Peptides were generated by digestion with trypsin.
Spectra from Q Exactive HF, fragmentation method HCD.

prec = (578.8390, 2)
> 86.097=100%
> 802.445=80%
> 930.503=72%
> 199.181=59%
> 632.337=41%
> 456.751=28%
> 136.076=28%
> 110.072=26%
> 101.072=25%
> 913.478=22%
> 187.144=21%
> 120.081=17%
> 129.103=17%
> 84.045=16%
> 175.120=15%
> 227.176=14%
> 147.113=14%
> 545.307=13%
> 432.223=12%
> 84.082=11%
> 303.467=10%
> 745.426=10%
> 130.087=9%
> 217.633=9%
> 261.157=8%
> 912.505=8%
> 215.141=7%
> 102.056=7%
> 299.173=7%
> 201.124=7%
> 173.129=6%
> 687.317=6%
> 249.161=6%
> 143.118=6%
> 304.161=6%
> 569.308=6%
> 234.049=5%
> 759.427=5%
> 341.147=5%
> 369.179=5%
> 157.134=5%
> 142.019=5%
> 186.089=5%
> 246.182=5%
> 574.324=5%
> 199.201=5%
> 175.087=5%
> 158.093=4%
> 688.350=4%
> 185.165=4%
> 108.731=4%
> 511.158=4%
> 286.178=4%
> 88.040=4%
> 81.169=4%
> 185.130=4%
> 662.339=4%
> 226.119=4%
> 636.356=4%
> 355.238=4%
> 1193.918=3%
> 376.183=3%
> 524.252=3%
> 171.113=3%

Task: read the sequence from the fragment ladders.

The neutral mass of the precursor (m/z 578.8390, 2+) is 1155.663 Da.

y series, C-terminal end first, starting from the mass of water plus a proton (19.018):
y1 175.120: +156.102 = R
y2 304.161: +129.041 = E
y3 432.223: +128.062 = Q
y4 545.307: +113.084 = L/I
y5 632.337: +87.030 = S
y6 745.426: +113.089 = L/I
y7 802.445: +57.019 = G
y8 930.503: +128.058 = Q
From the final y ion to the full peptide (MH+): 226.17 = perhaps L/I + L/I

The b series is read from the N-terminus and starts from a proton (1.007):
b2 227.176: +226.169 = perhaps L/I + L/I
b3 355.238: +128.062 = Q

So far the sequence reads <gap 226.169>QGLSLQER, with masses in place of the unread parts. Any L could be I.

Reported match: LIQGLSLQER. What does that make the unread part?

226.169 Da is LI, whose residues add up to 226.168.
The whole peptide comes to 1155.661 Da, against 1155.663 measured.

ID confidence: high, 99%
Fragment assignments: 175.120 -> y1 +R | 304.161 -> y2 +E | 432.223 -> y3 +Q | 545.307 -> y4 +L | 632.337 -> y5 +S | 745.426 -> y6 +L | 802.445 -> y7 +G | 930.503 -> y8 +Q | 227.176 -> b2 +LI | 355.238 -> b3 +Q | 158.093 -> y1-NH3 | 913.478 -> y8-NH3 | 456.751 -> y8-H2O++ | 199.181 -> a2 | 143.118 -> GL-CO internal | 171.113 -> GL internal | 173.129 -> LS-CO internal | 186.089 -> QG internal | 201.124 -> LS internal | 299.173 -> IQG internal | 84.045 -> imm. E-H2O | 86.097 -> imm. L/I | 101.072 -> imm. Q | 102.056 -> imm. E